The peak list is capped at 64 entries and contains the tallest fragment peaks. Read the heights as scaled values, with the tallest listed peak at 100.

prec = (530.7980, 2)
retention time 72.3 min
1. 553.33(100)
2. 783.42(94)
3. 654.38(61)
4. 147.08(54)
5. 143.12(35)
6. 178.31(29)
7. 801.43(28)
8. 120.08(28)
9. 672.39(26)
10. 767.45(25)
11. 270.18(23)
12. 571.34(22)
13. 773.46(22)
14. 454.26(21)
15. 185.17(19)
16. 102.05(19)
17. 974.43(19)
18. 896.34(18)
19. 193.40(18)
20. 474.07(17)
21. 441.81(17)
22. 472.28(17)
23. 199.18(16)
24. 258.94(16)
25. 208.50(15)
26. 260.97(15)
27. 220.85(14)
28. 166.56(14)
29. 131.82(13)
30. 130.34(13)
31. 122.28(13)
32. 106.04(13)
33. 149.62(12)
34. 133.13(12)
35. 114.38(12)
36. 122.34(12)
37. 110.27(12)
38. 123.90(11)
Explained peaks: 102.05 is imm. E, 143.12 is a1+, 147.08 is y2+, 270.18 is b2+, 454.26 is b4-H2O+, 472.28 is b4+, 553.33 is b5-H2O+, 571.34 is b5+, 654.38 is b6-H2O+, 672.39 is b6+, 783.42 is b7-H2O+, 801.43 is b7+
Proposed peptides:
* (cam)-LVTTVTEIAG, 0.75
Observed mass: 1059.581 Da

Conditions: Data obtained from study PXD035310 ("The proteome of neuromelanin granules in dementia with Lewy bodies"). Taxonomy: Homo sapiens. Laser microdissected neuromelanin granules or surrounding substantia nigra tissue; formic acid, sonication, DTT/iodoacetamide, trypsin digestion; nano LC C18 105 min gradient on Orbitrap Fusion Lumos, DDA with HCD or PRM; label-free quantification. Digest: trypsin. Mass spectrometer: Orbitrap Fusion Lumos. Fragmentation method: HCD.